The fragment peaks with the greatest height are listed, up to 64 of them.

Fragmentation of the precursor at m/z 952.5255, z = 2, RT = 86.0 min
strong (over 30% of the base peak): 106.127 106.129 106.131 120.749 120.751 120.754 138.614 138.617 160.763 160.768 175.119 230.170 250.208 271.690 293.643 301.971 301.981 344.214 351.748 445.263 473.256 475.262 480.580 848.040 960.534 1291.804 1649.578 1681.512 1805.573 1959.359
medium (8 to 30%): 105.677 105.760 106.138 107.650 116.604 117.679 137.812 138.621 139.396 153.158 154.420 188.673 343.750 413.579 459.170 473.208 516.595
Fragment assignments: 175.119 y1; 230.170 cleaved tag; 344.214 b1; 445.263 a2; 473.256 b2; 475.262 y4; 960.534 b6
Leading candidate: (tmt)-NELVFQQVLEQTAR [0.90]
Modifications: a TMT 6/10/11-plex tag on the N-terminus
Chemical formula: C81[13C]4H139N22[15N]O26
Calculated mass: 1903.0366 Da
Mass error: -0.1 ppm
Intensity explained: 20%
Bonds covered: 5 of 13
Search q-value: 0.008
Source protein: U3 small nucleolar ribonucleoprotein protein MPP10 (Dmel\CG13097, Q9VLK1)
Location: 85-98
Organism: Drosophila melanogaster
Stretches of unproven order: L3-Q6, Q7-E10, Q11-A13

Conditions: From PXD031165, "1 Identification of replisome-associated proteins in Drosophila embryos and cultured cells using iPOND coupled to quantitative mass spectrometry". Organism: Drosophila melanogaster. Conditions of this sample: material: whole embryos; time: 3-5 h after egg laying (post-MZT); extract: iPOND streptavidin pull-down of EdU-labelled nascent chromatin; multiplexed conditions: EdU pulse and thymidine chase replicates. The peptides come from proteins digested with trypsin. The peptide ions were fragmented by HCD.